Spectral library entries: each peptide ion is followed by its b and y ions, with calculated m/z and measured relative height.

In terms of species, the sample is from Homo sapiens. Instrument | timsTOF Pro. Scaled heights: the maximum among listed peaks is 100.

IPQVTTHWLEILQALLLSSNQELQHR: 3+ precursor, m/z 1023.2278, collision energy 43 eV
<pre>
440.236;66 [y3]
606.310;62 [y10(2+)]
659.861;13 [b11(2+)]
682.363;60 [y5]
872.493;62 [b15(2+)]
1011.497;50 [y8]
1029.093;13 [b18(2+)]
1076.589;82 [b9]
1098.529;38 [y9]
1205.631;51 [b10]
1211.613;50 [y10]
1214.658;100 [y20(2+)]
1314.723;13 [b23(2+)]
1324.697;26 [y11]
1437.781;75 [y12]
1508.818;29 [y13]
</pre>

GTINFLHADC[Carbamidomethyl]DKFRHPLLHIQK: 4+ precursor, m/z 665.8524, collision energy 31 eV
<pre>
388.255;49 [y3]
424.771;88 [y7(2+)]
525.314;34 [y4]
533.272;43 [b5]
638.398;41 [y5]
644.885;24 [y10(2+)]
708.933;100 [y11(2+)]
783.415;20 [b7]
848.535;32 [y7]
939.494;81 [y15(2+)]
1008.023;22 [y16(2+)]
1064.565;22 [y17(2+)]
1068.544;75 [b18(2+)]
</pre>

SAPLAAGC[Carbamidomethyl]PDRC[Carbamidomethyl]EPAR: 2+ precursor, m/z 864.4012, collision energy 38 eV
<pre>
343.209;100 [y3]
511.287;18 [b6]
632.282;80 [y5]
728.340;97 [b8]
788.383;41 [y6]
940.419;15 [b10]
1385.594;16 [b13]
</pre>

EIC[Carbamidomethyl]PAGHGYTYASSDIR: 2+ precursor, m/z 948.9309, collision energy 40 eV
<pre>
288.203;100 [y2]
403.165;64 [b3]
571.254;47 [b5]
648.331;36 [y6]
765.335;35 [b7]
811.394;61 [y7]
1075.505;70 [y9]
1132.527;94 [y10]
1269.586;58 [y11]
1326.607;58 [y12]
1494.697;39 [y14]
1609.659;64 [b15]
</pre>

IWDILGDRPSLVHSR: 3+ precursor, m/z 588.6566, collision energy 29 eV
<pre>
300.171;21 [b2]
398.227;28 [y7(2+)]
399.210;26 [y3]
415.198;64 [b3]
476.278;64 [y8(2+)]
528.282;23 [b4]
533.788;52 [b9(2+)]
533.791;53 [y9(2+)]
562.302;52 [y10(2+)]
611.362;21 [y5]
618.844;100 [y11(2+)]
641.366;18 [b5]
675.386;61 [y12(2+)]
683.380;14 [b12(2+)]
732.900;80 [y13(2+)]
795.447;5 [y7]
813.414;19 [b7]
825.939;26 [y14(2+)]
1066.575;18 [y9]
1123.597;19 [y10]
</pre>

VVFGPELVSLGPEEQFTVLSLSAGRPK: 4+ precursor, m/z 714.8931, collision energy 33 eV
<pre>
244.166;57 [y2]
457.288;37 [y4]
528.325;64 [y5]
564.840;54 [y11(2+)]
615.357;45 [y6]
629.329;49 [b6]
702.404;25 [y13(2+)]
728.441;10 [y7]
742.413;11 [b7]
815.473;48 [y8]
831.446;54 [y15(2+)]
841.482;100 [b8]
879.973;54 [y16(2+)]
908.484;73 [y17(2+)]
928.514;10 [b9]
928.557;27 [y9]
1008.542;61 [y19(2+)]
1058.076;63 [y20(2+)]
1098.619;11 [b11]
1128.674;49 [y11]
1275.742;11 [y12]
</pre>

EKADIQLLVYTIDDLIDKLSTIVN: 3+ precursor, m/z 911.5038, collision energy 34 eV
<pre>
232.129;55 [y2]
345.213;47 [y3]
399.721;72 [b7(2+)]
444.209;57 [b4]
445.253;44 [y8(2+)]
446.261;21 [y4]
533.293;44 [y5]
557.293;9 [b5]
637.853;61 [b11(2+)]
646.377;11 [y6]
673.364;59 [y12(2+)]
685.352;57 [b6]
798.436;13 [b7]
809.422;46 [b14(2+)]
865.964;54 [b15(2+)]
889.499;27 [y8]
911.496;9 [y16(2+)]
911.520;48 [b8]
922.506;69 [b16(2+)]
980.020;56 [b17(2+)]
1002.583;21 [y9]
1010.588;12 [b9]
1044.067;55 [b18(2+)]
1100.609;20 [b19(2+)]
1115.667;22 [y10]
1144.125;79 [b20(2+)]
1145.151;52 [y20(2+)]
1173.651;46 [b10]
1194.649;69 [b21(2+)]
1230.694;27 [y11]
1238.183;46 [y22(2+)]
1251.191;100 [b22(2+)]
1300.725;45 [b23(2+)]
1302.231;45 [y23(2+)]
1345.721;44 [y12]
</pre>

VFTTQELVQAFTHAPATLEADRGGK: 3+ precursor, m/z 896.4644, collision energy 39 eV
<pre>
247.144;84 [b2]
348.192;53 [b3]
417.257;14 [y4]
449.239;100 [b4]
473.751;66 [y9(2+)]
532.284;14 [y5]
557.796;95 [y11(2+)]
577.298;83 [b5]
593.315;100 [y12(2+)]
603.321;14 [y6]
661.844;52 [y13(2+)]
706.341;56 [b6]
712.368;59 [y14(2+)]
785.902;42 [y15(2+)]
787.404;91 [b14(2+)]
819.425;17 [b7]
821.421;91 [y16(2+)]
845.448;52 [y8]
885.450;77 [y17(2+)]
918.493;16 [b8]
934.984;55 [y18(2+)]
946.495;17 [y9]
991.526;30 [y19(2+)]
1046.552;42 [b9]
1056.048;97 [y20(2+)]
1114.585;42 [y11]
1117.589;31 [b10]
1120.077;86 [y21(2+)]
1170.601;31 [y22(2+)]
1185.622;88 [y12]
1221.125;80 [y23(2+)]
1294.659;58 [y24(2+)]
</pre>